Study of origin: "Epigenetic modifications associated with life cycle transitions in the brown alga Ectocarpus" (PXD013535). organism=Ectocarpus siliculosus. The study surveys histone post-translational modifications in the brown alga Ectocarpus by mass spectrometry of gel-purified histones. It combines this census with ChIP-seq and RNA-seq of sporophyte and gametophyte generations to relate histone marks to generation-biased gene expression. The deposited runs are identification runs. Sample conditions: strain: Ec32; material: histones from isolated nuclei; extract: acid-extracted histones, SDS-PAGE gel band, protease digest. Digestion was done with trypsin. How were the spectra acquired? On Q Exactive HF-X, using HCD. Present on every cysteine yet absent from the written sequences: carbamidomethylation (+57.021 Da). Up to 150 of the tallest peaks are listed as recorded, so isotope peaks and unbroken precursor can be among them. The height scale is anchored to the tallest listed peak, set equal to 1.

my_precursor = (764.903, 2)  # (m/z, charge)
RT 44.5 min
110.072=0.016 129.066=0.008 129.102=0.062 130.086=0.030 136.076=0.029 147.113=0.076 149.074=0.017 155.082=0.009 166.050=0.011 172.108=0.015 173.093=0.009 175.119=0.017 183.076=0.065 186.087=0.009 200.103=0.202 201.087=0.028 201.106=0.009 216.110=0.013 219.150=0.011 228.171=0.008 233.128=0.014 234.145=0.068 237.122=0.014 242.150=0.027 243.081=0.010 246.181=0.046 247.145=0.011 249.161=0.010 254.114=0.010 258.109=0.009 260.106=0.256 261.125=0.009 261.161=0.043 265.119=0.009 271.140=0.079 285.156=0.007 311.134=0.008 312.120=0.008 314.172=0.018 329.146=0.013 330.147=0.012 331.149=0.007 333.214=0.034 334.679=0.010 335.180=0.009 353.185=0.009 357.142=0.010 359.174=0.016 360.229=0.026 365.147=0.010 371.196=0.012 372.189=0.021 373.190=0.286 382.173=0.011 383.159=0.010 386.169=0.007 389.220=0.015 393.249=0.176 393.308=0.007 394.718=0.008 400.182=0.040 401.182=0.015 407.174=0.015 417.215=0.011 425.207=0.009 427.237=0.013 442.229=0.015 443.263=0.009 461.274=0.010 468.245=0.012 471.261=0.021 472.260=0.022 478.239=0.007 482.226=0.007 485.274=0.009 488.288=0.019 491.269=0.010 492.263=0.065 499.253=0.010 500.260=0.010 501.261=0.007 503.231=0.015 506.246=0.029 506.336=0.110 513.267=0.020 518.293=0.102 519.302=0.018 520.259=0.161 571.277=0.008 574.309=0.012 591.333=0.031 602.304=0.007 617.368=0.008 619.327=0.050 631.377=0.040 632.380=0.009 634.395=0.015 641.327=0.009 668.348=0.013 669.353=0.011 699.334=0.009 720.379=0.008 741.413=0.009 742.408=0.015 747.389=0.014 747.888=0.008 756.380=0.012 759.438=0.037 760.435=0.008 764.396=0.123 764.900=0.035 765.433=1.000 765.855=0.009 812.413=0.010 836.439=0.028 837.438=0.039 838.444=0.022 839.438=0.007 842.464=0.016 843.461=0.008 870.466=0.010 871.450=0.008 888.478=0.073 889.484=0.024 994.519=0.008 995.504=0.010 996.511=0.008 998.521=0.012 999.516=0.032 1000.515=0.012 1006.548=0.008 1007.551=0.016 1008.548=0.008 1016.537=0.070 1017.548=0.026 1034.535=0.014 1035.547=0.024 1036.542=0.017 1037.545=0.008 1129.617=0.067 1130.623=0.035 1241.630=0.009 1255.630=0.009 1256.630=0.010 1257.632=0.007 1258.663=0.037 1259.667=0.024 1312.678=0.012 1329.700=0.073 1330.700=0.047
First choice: AQAELQEQIGQVSK, probability 99%
Calculated monoisotopic mass: 1527.7893 Da
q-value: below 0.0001
Source protein: Potassium channel tetramerisation-type BTB domain-containing protein (Esi_0004_0222, D8LMI2)
Species: Ectocarpus siliculosus
Neutral mass: 1527.791 Da
Peaks accounted for:
b2	200.103
y5	518.293
b3	271.140
y1	147.113
y12	1329.700
y8	888.478
y9	1016.537
y2	234.145
y10	1129.617
b2-NH3	183.076
y1-H2O	129.102
y12 13C	1330.700
b4	400.182
y6	631.377
y11	1258.663
y7	759.438
parent++	764.900
y10 13C	1130.623
y3	333.214
y9-NH3	999.516
y1-NH3	130.086
y9 13C	1017.548
y8 13C	889.484
y11 13C	1259.667
a4	372.189
b5	513.267
internal AEL	314.172
b4 13C	401.182
a2	172.108
internal QAEL	442.229
y7-NH3	742.408
internal QAE	329.146
y9-NH3 13C	1000.515
y12-NH3	1312.678
y9-H2O	998.521
b4-H2O	382.173
b4-NH3	383.159
y8-H2O	870.466
y4	461.274
b3-NH3	254.114
internal LQEQ	499.253
b6	641.327
a5	485.274
y4-H2O	443.263
b2 13C	201.106
y6 13C	632.380
y11-NH3	1241.630
y13-H2O++	720.379
y8-NH3	871.450
internal QAE-H2O	311.134
y7 13C	760.435
internal GQV	285.156
internal QEQ	386.169